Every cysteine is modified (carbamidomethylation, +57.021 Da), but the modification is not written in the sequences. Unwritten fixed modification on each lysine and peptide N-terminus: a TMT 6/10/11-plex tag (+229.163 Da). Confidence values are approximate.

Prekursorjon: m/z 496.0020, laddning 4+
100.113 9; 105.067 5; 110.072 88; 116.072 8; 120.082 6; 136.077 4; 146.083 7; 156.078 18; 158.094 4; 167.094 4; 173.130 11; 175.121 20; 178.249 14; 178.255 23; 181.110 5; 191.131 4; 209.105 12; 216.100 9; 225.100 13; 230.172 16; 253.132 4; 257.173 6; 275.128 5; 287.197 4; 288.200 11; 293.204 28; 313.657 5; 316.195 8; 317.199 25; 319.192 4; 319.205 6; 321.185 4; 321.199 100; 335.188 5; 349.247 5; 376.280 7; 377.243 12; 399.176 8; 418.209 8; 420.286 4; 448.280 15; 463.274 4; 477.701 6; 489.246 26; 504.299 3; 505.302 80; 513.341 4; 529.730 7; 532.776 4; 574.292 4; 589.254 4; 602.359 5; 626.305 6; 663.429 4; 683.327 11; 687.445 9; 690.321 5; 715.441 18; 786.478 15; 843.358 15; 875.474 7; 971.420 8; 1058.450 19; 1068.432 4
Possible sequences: {"FAGPLAHSQCGHAQDR": 0.99}
Calculated monoisotopic mass: 1979.9587 Da; Intensity explained: 56%; Bond coverage: 14 of 15; Organism: Desulfitobacterium hafniense; Neutral mass: 1979.979 Da; Order taken from the database: Q14-D15
Fragment annotation: 110.072: immonium H | 505.302: b3 | 489.246: y4 | 175.121: y1 | 1058.450: y9 | 715.441: b5 | 230.172: cleaved tag | 843.358: y7 | 786.478: b6 | 448.280: b2 | 225.100: HS internal | 209.105: AH internal | 377.243: b1 | 683.327: y6 | 216.100: SQ internal | 687.445: a5 | 971.420: y8 | 418.209: y3 | 399.176: y10^3+ | 529.730: y9^2+ | 120.082: immonium F | 477.701: y8-NH3^2+ | 626.305: y5 | 181.110: AH-CO internal | 690.321: y12^2+ | 349.247: a1 | 313.657: y5^2+ | 602.359: b4 | 158.094: y1-NH3 | 420.286: a2 | 589.254: y10-H2O^2+

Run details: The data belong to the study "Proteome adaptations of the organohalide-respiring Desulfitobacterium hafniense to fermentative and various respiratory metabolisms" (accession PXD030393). Organism of origin: Desulfitobacterium hafniense DCB-2. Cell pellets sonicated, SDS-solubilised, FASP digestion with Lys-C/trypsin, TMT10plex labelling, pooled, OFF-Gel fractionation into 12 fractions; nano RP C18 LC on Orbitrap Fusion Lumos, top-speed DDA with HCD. Experimental condition: strain: DCB-2; material: cells; extract: OFF-Gel peptide fraction; fraction: 10. Cleavage enzyme: trypsin. Mass spectrometer: Orbitrap Fusion Lumos. Fragmentation method: HCD.